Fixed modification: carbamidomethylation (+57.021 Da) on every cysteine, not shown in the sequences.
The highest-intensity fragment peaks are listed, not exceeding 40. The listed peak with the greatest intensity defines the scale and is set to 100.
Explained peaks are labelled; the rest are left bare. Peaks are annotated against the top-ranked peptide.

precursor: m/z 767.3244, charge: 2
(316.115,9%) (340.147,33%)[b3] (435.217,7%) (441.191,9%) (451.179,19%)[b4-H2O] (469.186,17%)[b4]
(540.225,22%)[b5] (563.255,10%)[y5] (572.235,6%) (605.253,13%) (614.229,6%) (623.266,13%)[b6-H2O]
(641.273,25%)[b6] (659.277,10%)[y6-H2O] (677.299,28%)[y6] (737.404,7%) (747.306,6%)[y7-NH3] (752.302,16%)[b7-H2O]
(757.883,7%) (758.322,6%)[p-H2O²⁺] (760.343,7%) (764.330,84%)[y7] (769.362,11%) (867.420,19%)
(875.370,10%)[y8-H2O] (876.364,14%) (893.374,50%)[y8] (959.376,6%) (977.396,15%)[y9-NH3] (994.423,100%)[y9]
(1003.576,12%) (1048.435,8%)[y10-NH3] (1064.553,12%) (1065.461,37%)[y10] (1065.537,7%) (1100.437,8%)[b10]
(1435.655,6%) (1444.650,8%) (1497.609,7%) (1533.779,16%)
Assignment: E[Dehydrated]LDEATESNEAMGR
Confidence: 35%
Competing matches: ELD[Dehydrated]EATESNEAMGR, 25%; ELDE[Dehydrated]ATESNEAMGR, 25%
The doubt is over which residue is modified.
Taxon: Mus musculus; Observed mass: 1532.634 Da

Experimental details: Organism: Mus musculus. The sample: material: sperm from caudal epididymis; time: 8 weeks old; multiplexed genotypes: Tmem232 knockout and wild type. Peptides were produced with trypsin as the protease. Source instrument: timsTOF Pro. Peaks come from MaxQuant's processed lists, in which most multiply charged fragments are given as 1+.